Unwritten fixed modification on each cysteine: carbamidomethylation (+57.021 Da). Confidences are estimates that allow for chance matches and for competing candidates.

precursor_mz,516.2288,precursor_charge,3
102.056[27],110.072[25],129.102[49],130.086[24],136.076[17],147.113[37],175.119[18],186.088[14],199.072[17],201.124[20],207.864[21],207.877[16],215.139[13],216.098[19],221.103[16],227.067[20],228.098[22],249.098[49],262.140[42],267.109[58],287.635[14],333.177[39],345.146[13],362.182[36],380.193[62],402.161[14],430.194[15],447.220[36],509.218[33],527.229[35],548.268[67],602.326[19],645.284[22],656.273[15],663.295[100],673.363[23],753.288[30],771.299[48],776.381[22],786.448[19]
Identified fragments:
mz,ion
147.113,y1 +K
262.140,y2 +D
333.177,y3 +A
447.220,y4 +N
548.268,y5 +T
663.295,y6 +D
776.381,y7 +L
267.109,b2 +EH
380.193,b3 +I
527.229,b4 +M(+15.99)
656.273,b5 +E
771.299,b6 +D
129.102,y1-H2O
130.086,y1-NH3
430.194,y4-NH3
645.284,y6-H2O
249.098,b2-H2O
362.182,b3-H2O
509.218,b4-H2O
753.288,b6-H2O
102.056,a1
186.088,internal-NA
216.098,internal-TN
402.161,internal-DTNA
110.072,imm H
Top candidate: EHIM(+15.99)EDLDTNADK, very strong
Modified residues: oxidation on M4
Formula: C62H99N17O27S
Precursor error: +1.9 ppm
Share of listed intensity explained: 77%
Bond coverage: 11 of 12
Organism: Homo sapiens
Neutral mass: 1545.665 Da
Stretches of unproven order: E1-H2

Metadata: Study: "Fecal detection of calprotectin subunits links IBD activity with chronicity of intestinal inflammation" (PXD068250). The sample material stems from Homo sapiens. The peptides result from digestion with trypsin. For these measurements the instrument was Orbitrap Eclipse and fragmentation was done by HCD.